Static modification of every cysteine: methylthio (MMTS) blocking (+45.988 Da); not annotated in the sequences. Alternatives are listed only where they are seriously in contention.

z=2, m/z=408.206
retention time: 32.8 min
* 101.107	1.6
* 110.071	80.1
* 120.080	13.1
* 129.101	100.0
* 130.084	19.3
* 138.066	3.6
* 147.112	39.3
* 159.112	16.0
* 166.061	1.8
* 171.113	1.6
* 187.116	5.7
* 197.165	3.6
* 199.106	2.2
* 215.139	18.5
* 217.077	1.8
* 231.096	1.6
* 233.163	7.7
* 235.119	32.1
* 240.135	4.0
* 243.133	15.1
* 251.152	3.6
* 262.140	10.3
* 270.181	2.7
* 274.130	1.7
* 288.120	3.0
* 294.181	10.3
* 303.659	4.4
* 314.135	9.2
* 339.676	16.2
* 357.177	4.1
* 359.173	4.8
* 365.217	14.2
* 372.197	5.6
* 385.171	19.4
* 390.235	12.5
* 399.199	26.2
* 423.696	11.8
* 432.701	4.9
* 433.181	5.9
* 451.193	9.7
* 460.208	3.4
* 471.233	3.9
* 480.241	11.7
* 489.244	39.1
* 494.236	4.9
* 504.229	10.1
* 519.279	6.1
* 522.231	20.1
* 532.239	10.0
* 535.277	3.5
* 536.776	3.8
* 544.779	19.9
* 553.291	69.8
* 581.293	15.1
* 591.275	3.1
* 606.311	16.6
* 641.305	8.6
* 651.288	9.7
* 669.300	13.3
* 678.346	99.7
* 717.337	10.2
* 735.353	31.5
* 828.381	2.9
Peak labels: y1-H2O+ = 129.101, y6+ = 678.346, immonium H = 110.071, y1+ = 147.112, b2+ = 235.119, precursor-H2O++ = 399.199, b5+ = 522.231, internal PTDA = 385.171, y6++ = 339.676, y5+ = 581.293, y3+ = 365.217, b6+ = 669.300, immonium F = 120.080, y4+ = 480.241, y2+ = 294.181, internal PTDAF = 532.239, b6-H2O+ = 651.288, b4+ = 451.193, internal PTD = 314.135, a6+ = 641.305, b4-H2O+ = 433.181, a5+ = 494.236, internal TDA = 288.120, internal PT = 199.106, internal PT-CO = 171.113, immonium K = 101.107
Potential peptides:
1) HPTDAFK [very strong]
PTMs: none | Chemical formula: C37H54N10O11 | Explained intensity: 60% | Backbone bonds with an ion: 6 of 6 | Residues the ladder does not order: none

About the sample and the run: Enzyme used for proteolysis: trypsin. Analysis was carried out on LTQ Orbitrap Elite.